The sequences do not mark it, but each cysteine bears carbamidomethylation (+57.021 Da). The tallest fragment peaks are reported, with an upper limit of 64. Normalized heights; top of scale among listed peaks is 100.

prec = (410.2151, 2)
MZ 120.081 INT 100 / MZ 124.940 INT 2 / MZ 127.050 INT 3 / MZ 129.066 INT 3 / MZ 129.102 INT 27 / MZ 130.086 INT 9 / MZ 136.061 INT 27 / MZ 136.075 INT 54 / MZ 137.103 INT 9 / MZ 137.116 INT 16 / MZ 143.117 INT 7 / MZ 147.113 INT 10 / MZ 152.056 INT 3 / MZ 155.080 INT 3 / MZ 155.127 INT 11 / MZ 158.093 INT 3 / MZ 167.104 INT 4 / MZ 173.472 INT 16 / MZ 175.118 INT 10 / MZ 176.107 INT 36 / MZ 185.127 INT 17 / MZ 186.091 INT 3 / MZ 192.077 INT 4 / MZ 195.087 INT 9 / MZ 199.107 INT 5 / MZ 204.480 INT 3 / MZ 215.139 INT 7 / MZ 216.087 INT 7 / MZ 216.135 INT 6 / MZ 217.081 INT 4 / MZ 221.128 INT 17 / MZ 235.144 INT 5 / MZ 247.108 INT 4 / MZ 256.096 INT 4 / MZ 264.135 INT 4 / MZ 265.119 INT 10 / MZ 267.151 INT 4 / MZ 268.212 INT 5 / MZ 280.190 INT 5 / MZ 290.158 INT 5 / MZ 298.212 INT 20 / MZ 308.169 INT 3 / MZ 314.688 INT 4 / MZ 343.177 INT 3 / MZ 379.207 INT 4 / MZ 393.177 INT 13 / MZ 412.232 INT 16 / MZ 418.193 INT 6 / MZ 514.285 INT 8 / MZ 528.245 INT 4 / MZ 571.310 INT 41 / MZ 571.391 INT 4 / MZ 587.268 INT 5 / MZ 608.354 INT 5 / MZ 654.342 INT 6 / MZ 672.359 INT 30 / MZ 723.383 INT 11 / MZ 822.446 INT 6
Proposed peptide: FTGSEIR[Label:13C(6)15N(4)] (99%)
Chemical formula: C29[13C]6H56N6[15N]4O12
Monoisotopic mass: 818.4162 Da
Mass error: -0.7 ppm
Matched intensity: 37%
Bonds covered: 6 of 6
Precursor neutral mass: 818.416 Da
Annotation:
120.081: imm(F)
185.127: y1
221.128: a2
298.212: y2
393.177: b4
514.285: y4
571.310: y5
654.342: y6-H2O
672.359: y6

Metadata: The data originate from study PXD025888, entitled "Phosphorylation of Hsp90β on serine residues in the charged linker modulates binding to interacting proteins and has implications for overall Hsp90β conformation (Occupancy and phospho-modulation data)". The sample is from Homo sapiens. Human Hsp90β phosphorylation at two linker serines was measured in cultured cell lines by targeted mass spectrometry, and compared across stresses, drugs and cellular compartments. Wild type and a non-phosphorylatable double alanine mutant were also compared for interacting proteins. The mass spectrometer used for acquisition was Orbitrap Fusion.